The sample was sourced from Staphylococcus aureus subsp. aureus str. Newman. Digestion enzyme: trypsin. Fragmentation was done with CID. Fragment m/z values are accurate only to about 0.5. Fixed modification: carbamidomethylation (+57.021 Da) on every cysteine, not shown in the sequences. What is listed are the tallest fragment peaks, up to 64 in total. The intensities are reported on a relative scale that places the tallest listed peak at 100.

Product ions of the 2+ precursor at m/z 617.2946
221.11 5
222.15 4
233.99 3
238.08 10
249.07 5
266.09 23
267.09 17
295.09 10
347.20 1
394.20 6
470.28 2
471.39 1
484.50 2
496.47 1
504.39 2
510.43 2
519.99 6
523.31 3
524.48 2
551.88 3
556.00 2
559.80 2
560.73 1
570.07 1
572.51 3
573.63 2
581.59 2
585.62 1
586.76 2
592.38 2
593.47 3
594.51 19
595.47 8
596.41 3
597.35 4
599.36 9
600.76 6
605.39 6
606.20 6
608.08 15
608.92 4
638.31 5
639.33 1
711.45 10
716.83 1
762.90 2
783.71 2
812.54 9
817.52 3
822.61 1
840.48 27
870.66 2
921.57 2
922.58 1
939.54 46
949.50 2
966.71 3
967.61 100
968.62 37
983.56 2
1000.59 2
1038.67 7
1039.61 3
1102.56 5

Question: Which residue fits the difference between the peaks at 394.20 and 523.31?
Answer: Taking the difference yields 129.11, in agreement with glutamate (E), residue mass 129.04.

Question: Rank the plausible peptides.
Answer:
* MYVENSYLSK, 0.99

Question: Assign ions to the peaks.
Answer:
b2	295.09
b3	394.20
y8^2+	470.28
y4	510.43
b4	523.31
b4 isotope	524.48
y9^2+	551.88
y5	597.35
precursor-H2O^2+	608.08
y6	711.45
y7	840.48
y8	939.54
b8-NH3	983.56
y9	1102.56

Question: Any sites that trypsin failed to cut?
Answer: There are none.

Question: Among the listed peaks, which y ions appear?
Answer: y4, y5, y6, y7, y8 and y9.